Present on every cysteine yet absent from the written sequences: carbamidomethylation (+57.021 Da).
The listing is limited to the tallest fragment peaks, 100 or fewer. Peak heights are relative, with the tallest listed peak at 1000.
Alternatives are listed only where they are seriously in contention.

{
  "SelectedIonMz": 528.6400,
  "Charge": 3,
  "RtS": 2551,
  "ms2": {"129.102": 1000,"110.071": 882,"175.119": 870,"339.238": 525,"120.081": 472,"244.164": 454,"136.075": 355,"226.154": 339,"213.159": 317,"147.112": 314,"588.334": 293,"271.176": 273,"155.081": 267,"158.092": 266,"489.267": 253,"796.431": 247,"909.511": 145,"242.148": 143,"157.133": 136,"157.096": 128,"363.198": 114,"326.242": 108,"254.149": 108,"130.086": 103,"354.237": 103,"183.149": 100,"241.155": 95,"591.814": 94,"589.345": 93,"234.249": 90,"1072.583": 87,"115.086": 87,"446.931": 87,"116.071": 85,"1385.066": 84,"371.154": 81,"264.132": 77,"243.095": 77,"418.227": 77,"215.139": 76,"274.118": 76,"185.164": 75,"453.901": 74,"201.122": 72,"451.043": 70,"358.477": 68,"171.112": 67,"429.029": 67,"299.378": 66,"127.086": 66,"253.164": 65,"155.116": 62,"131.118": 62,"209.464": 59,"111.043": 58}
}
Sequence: [Carbamyl]-KVIQYLAHVASSPK
Conf.: 90%
Modified residues: carbamylation on the N-terminus | Elemental formula: C72H118N20O20 | Mass error: +9.5 ppm | Matched intensity: 51% | Residues the ladder does not order: K1-V2, I3-Q4
Fragment annotation: 147.112 is y1+, 244.164 is y2+, 418.227 is y4+, 489.267 is y5+, 588.334 is y6+, 363.198 is y7++, 796.431 is y8+, 909.511 is y9+, 1072.583 is y10+, 271.176 is b2+, 129.102 is y1-H2O+, 130.086 is y1-NH3+, 226.154 is y2-H2O+, 157.096 is y3-H2O++, 591.814 is y11-H2O++, 253.164 is b2-H2O+, 254.149 is b2-NH3+, 127.086 is b2-H2O++, 110.071 is immonium H, 136.075 is immonium Y

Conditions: Organism of origin: Homo sapiens. Sample details: material: lung tissue; clinical group: lung squamous cell carcinoma tumor; method: label-free LC-MS/MS, Q Exactive, basic reversed-phase fractionation; fraction: bRPLC fraction 07. The digesting enzyme was trypsin. Ion dissociation was performed by HCD.